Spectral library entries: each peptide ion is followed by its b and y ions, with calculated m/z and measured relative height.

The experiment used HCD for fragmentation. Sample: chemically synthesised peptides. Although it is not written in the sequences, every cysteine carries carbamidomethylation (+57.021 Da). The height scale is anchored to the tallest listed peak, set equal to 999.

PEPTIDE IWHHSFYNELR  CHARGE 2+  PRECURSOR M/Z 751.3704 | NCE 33
```
175.119   999 "y1"
1065.511   610 "y8"
928.452   534 "y7"
437.230   396 "b3"
288.203   268 "y2"
841.420   186 "y6"
1202.570   175 "y9"
533.259   136 "y8++"
601.789   135 "y9++"
531.289   90 "y4"
694.828   53 "y10++"
```

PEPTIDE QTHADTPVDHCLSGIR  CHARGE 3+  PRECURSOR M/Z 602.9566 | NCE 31
```
175.119   999 "y1"
577.293   589 "y10++"
432.257   500 "y4"
705.371   458 "y6"
421.719   333 "y7++"
627.817   327 "y11++"
685.330   325 "y12++"
545.341   310 "y5"
720.849   289 "y13++"
479.232   257 "y8++"
789.378   210 "y14++"
842.430   204 "y7"
957.457   197 "y8"
230.114   145 "b2"
367.172   140 "b3"
631.765   105 "b11++"
288.203   77 "y2"
1153.578   77 "y10"
1056.526   48 "y9"
965.432   39 "b9"
438.210   39 "b4"
551.749   38 "b10++"
839.902   37 "y15++"
1102.491   24 "b10"
```

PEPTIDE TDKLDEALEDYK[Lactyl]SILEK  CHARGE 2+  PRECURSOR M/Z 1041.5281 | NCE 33
```
458.261   999 "b4"
147.113   798 "y1"
389.239   741 "y3"
589.356   727 "y5"
1309.689   623 "y10"
1196.604   576 "y9"
1380.726   562 "y11"
573.288   559 "b5"
345.177   551 "b3"
1624.795   522 "y13"
773.368   499 "b7"
276.155   475 "y2"
952.535   454 "y7"
502.324   383 "y4"
1067.562   357 "y8"
789.472   356 "y6"
886.452   235 "b8"
1509.768   225 "y12"
1130.521   198 "b10"
933.491   190 "y15++"
217.082   189 "b2"
702.330   145 "b6"
1015.494   141 "b9"
1737.879   131 "y14"
```

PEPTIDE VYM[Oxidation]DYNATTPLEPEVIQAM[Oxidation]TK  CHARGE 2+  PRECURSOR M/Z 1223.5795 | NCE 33
```
1032.539   999 "y9"
1371.719   578 "y12"
525.201   563 "b4"
466.233   486 "y4"
263.139   461 "b2"
707.376   439 "y6"
594.292   409 "y5"
395.196   384 "y3"
873.345   250 "b7"
688.265   240 "b5"
410.174   230 "b3"
147.113   112 "y1"
```

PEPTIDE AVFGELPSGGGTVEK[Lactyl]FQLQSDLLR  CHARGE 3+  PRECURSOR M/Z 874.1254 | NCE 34
```
844.489   999 "y7"
1119.616   890 "y9"
972.547   818 "y8"
731.405   809 "y6"
603.346   610 "y5"
175.119   559 "y1"
1448.774   410 "y11"
401.287   396 "y3"
504.245   370 "b5"
1319.732   305 "y10"
171.113   218 "b2"
288.203   202 "y2"
1002.523   197 "y18++"
617.329   194 "b6"
714.382   181 "b7"
858.436   157 "b9"
318.181   150 "b3"
516.314   127 "y4"
1301.637   102 "b14"
375.203   72 "b4"
1547.843   64 "y12"
1906.987   50 "y17"
```

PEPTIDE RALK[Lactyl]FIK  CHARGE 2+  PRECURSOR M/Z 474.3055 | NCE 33
```
688.414   999 "b5"
541.346   718 "b4"
147.113   531 "y1"
271.176   365 "b4++"
801.498   340 "b6"
260.197   146 "y2"
341.230   67 "b3"
407.265   48 "y3"
344.711   32 "b5++"
791.503   24 "y6"
607.381   20 "y4"
228.146   15 "b2"
```

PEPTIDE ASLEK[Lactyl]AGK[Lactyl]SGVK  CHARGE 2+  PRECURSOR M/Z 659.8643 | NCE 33
```
718.409   999 "y7"
918.525   681 "y8"
647.372   665 "y6"
1047.568   443 "y9"
390.235   257 "y4"
147.113   169 "y1"
401.203   122 "b4"
303.203   116 "y3"
272.160   114 "b3"
459.766   99 "y8++"
590.351   92 "y5"
159.076   84 "b2"
1160.652   79 "y10"
601.319   50 "b5"
524.288   42 "y9++"
580.830   32 "y10++"
246.181   25 "y2"
672.356   22 "b6"
1172.616   14 "b11"
```

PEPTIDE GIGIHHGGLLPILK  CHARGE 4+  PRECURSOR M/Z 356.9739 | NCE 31
```
470.334   999 "y4"
260.197   769 "y2"
235.670   671 "y4++"
478.277   612 "b5"
147.113   552 "y1"
421.735   510 "b9++"
729.379   307 "b8"
672.358   290 "b7"
373.281   281 "y3"
842.463   280 "b9"
365.193   233 "b8++"
171.113   162 "b2"
418.928   122 "y12+++"
336.682   118 "b7++"
228.134   92 "b3"
526.804   85 "b11++"
542.835   76 "y10++"
474.305   66 "y9++"
583.418   55 "y5"
615.336   54 "b6"
308.172   53 "b6++"
351.538   30 "b11+++"
187.144   18 "y3++"
399.920   12 "y11+++"
810.545   5 "y8"
696.502   2 "y6"
```

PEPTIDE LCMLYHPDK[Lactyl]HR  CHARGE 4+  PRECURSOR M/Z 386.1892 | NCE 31
```
175.119   999 "y1"
724.374   874 "y5"
362.690   840 "y5++"
431.220   679 "y6++"
569.294   432 "y8++"
512.294   418 "y3"
256.651   263 "y3++"
512.752   237 "y7++"
634.814   197 "y9++"
379.865   149 "y8+++"
312.178   141 "y2"
627.321   113 "y4"
314.164   95 "y4++"
861.433   71 "y6"
518.247   30 "b4"
423.545   28 "y9+++"
1024.496   10 "y7"
156.593   9 "y2++"
```

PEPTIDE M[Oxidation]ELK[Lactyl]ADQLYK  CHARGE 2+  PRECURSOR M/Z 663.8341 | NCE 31
```
937.499   999 "y7"
147.113   861 "y1"
737.383   727 "y6"
1050.583   573 "y8"
390.169   543 "b3"
310.176   359 "y2"
277.085   309 "b2"
666.346   290 "y5"
551.319   266 "y4"
525.795   208 "y8++"
1179.626   136 "y9"
590.316   130 "y9++"
661.323   57 "b5"
776.349   36 "b6"
```

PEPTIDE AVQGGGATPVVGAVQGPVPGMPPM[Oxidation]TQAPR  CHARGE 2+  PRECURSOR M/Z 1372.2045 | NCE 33
```
913.456   999 "y8"
1198.571   746 "y11"
642.321   366 "b8"
1579.772   241 "y15"
1394.692   239 "y13"
1451.713   238 "y14"
272.172   215 "y2"
175.119   170 "y1"
838.442   156 "b10"
413.214   156 "b5"
343.209   154 "y3"
```

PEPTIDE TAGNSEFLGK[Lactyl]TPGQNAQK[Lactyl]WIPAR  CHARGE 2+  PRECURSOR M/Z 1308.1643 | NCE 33
```
1437.760   999 "y12"
343.209   935 "y3"
1538.807   492 "y13"
1795.945   294 "y15"
175.119   232 "y1"
456.293   169 "y4"
842.488   150 "y6"
1155.627   141 "y9"
642.372   135 "y5"
344.156   114 "b4"
```

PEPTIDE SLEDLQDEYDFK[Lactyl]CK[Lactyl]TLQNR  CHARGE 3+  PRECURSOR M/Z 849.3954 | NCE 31
```
175.119   999 "y1"
631.352   723 "y5"
417.220   578 "y3"
530.305   557 "y4"
289.162   516 "y2"
831.468   481 "y6"
201.123   469 "b2"
445.193   269 "b4"
930.405   147 "b8"
416.238   119 "y6++"
558.277   106 "b5"
686.336   90 "b6"
1355.564   84 "b11"
1338.683   65 "y9"
330.166   59 "b3"
1109.010   51 "y16++"
801.362   47 "b7"
1208.495   38 "b10"
```